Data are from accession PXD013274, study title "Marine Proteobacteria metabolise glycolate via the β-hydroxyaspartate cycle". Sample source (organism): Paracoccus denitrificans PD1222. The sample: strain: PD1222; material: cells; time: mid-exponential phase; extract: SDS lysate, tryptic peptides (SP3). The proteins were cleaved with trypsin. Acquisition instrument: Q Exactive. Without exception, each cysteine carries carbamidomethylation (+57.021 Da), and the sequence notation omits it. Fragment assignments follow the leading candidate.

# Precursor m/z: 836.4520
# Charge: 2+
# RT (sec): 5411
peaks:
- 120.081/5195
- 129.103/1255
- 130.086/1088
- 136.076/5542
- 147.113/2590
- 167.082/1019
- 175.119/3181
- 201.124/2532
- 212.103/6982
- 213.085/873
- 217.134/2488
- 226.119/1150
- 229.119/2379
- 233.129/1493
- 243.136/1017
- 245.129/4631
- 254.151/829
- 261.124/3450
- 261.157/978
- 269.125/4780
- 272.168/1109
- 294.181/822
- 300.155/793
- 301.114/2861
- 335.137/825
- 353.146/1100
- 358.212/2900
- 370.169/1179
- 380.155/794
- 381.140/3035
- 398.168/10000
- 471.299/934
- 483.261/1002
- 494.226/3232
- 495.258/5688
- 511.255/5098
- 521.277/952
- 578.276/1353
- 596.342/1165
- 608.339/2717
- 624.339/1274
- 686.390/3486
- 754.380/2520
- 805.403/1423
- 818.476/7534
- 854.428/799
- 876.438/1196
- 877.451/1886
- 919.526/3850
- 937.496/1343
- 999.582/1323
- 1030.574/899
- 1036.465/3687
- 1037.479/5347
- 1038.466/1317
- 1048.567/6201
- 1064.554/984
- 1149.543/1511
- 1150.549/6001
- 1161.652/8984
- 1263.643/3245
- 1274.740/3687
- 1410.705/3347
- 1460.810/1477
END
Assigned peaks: 398.168 = b4; 1161.652 = y10; 818.476 = y7; 212.103 = b2; 1048.567 = y9; 495.258 = y4; 120.081 = imm F; 511.255 = b5; 269.125 = b3; 919.526 = y8; 1274.740 = y11; 494.226 = b5-17; 381.140 = b4-17; 301.114 = int NGE; 608.339 = y5; 147.113 = y1; 201.124 = int IS; 1460.810 = y13; 624.339 = b6; 129.103 = y1-18; 596.342 = a6; 130.086 = y1-17; 243.136 = int EI; 483.261 = a5; 1064.554 = b10; 294.181 = y2; 854.428 = b8; 380.155 = b4-18; 300.155 = int GEI
Candidates:
#1 PNGEIIETPIISNFK (confident, 99%)
Mods: none
Chemical formula: C76H122N18O24
Monoisotopic mass: 1670.8879 Da
Error: +0.9 ppm
Matched intensity: 56%
Bond coverage: 11 of 14
Protein match: DNA-directed RNA polymerase subunit beta' (rpoC, A1B017)
Position in protein: 747-761
Protein's organism: Paracoccus denitrificans